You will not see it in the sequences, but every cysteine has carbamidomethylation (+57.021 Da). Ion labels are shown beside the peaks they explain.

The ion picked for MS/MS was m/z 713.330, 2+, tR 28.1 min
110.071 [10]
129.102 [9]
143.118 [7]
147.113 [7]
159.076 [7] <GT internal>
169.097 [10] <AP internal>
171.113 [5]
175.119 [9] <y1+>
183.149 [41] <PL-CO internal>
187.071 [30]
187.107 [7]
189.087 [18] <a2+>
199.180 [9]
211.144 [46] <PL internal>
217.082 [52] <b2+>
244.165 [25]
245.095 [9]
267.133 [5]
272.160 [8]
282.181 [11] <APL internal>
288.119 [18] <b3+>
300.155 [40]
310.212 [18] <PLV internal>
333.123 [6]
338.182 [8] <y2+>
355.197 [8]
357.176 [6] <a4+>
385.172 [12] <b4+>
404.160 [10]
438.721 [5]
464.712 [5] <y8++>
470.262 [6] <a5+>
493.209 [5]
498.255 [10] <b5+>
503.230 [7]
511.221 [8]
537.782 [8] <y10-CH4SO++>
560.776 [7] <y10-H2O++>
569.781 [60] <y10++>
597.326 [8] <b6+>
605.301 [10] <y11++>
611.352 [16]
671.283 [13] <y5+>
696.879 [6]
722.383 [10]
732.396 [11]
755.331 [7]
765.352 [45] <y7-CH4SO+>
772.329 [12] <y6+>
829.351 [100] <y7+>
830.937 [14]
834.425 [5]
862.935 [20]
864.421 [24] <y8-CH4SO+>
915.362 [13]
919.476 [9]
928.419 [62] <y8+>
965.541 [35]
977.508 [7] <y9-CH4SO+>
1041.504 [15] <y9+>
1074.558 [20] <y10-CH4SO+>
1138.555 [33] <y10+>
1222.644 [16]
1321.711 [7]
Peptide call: SEAPLVGTGM[+15.9949]EYR, probable
Mods: oxidation on M10; Molecular formula: C60H96N16O22S; Backbone bonds with an ion: 9 of 12; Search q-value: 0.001; Observed mass: 1424.645 Da

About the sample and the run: Proteolysis was carried out with trypsin. Precursors were fragmented using HCD; instrument: Orbitrap Exploris 480.